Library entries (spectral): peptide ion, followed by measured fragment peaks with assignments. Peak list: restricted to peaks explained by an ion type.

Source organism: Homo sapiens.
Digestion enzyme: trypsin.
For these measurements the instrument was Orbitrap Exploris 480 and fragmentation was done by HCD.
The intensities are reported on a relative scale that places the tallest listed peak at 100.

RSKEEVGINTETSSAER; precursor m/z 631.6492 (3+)
175.119 (60.5) y1
462.230 (23.9) y4
549.263 (41.4) y5
557.797 (23.9) b10(2+)
650.310 (88.2) y6
779.356 (39.5) y7
786.412 (100.0) b7
880.403 (42.1) y8
977.422 (19.2) y9-17
994.449 (49.5) y9
P(correct): 99%

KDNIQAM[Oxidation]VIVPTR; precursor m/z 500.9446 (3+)
175.119 (39.9) y1
185.165 (20.2) int(VI-28)
213.160 (10.8) int(VI)
219.080 (8.3) int(AM[Oxidation])
227.102 (9.9) b2-17
300.161 (20.5) b5(2+)
335.680 (23.6) b6(2+)
356.192 (26.8) y3-17
373.219 (93.3) y3
409.197 (13.3) b7(2+)
454.230 (10.5) b4-17
471.256 (14.0) b4
472.288 (100.0) y4
585.372 (86.4) y5
599.316 (19.1) b5
670.352 (49.3) b6
684.441 (49.4) y6
753.387 (12.5) b7-64
767.474 (5.4) y7-64
800.357 (5.4) b7-17
817.388 (25.7) b7
838.514 (6.8) y8-64
852.460 (8.5) b8-64
916.456 (21.5) b8
965.546 (1.8) b9-64
1029.537 (4.1) b9
P(correct): 99%

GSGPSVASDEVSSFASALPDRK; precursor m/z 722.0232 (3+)
120.081 (73.4) imm. F
129.102 (25.9) y1-18
147.113 (13.1) y1
224.103 (11.3) int(SGP-18)
242.113 (9.4) int(SGP)
245.076 (7.2) int(DE)
303.214 (24.7) y2
332.109 (11.6) int(SDE)
393.728 (8.9) y7(2+)
403.145 (16.5) int(ASDE)
429.247 (5.7) y8(2+)
467.225 (20.3) b6-18
485.236 (5.4) b6
515.293 (100.0) y4
589.812 (11.5) y11(2+)
628.377 (33.6) y5
639.347 (8.0) y12(2+)
654.998 (5.3) y19(3+)
699.415 (28.1) y6
703.864 (9.0) y13(2+)
786.447 (76.1) y7
804.896 (29.5) y15(2+)
840.414 (62.7) y16(2+)
857.484 (57.8) y8
889.949 (19.2) y17(2+)
933.467 (17.1) y18(2+)
968.437 (5.4) b11-18
981.989 (7.3) y19(2+)
986.447 (5.7) b11
1004.551 (24.1) y9
1091.583 (25.7) y10
1142.501 (7.2) b13-18
1178.616 (54.1) y11
1277.682 (13.4) y12
P(correct): 99%